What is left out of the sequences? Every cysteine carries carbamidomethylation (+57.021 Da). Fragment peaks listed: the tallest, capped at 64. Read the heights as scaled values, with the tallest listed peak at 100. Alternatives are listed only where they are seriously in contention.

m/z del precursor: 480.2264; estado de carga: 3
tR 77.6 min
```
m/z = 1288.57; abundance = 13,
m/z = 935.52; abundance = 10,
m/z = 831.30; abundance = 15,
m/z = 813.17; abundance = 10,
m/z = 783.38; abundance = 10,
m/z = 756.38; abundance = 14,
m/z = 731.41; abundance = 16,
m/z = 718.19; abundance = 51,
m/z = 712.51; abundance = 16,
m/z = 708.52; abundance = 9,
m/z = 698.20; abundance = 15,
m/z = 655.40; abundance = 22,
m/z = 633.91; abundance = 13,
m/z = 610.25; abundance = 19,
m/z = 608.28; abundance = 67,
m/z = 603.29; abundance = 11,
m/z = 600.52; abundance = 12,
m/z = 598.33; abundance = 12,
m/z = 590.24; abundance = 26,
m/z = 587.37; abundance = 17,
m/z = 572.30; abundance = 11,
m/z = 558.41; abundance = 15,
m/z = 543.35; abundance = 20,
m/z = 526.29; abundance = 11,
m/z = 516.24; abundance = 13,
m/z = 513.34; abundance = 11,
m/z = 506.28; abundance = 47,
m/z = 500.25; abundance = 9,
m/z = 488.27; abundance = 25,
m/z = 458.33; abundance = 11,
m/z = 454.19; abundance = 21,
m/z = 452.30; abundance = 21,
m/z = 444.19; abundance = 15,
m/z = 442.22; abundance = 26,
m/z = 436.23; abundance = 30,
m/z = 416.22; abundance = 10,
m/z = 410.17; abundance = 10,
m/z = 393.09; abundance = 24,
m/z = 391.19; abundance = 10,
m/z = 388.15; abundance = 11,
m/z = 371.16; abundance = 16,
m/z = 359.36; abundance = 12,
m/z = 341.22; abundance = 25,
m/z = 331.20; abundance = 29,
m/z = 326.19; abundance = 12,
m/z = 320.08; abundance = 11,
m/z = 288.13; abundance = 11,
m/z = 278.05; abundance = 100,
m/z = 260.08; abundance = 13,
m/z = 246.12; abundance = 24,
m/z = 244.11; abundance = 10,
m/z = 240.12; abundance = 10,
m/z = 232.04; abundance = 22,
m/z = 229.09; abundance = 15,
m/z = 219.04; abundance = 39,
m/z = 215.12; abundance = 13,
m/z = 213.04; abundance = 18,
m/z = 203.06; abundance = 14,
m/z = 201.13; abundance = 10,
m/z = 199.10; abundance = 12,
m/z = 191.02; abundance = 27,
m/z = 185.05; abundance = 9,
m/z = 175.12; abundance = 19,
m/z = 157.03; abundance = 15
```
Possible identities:
1. KFDDPDLQSDMK	99%
Formula: C61H95N15O23S | Monoisotopic mass: 1437.6446 Da | Mass error: +8.9 ppm | Cleavages seen: 7 of 11 | Protein: Heat shock 70 kDa protein (CGC20_5105, A0A3S7WZX1) | Protein's organism: Leishmania donovani | Order not fixed by the main ion series: K1-D3, Q8-S9, M11-K12
Ions assigned: 260.08 -> y2-H2O | 278.05 -> y2 | 391.19 -> b3 | 393.09 -> y3 | 416.22 -> b7^2+ | 458.33 -> y8-H2O^2+ | 506.28 -> b4 | 572.30 -> b10-H2O^2+ | 603.29 -> b5 | 608.28 -> y5 | 718.19 -> b6 | 831.30 -> b7

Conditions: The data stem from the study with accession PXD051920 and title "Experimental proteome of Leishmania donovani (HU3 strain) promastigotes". Source organism: Leishmania donovani. Sample conditions: strain: HU3; material: promastigote cells; time: mid-logarithmic growth phase; medium: RPMI with 10% fetal bovine serum and hemin. The digest was prepared with trypsin. Source instrument: LTQ Orbitrap Velos. Low-resolution MS/MS; allow 0.5 m/z on fragment masses.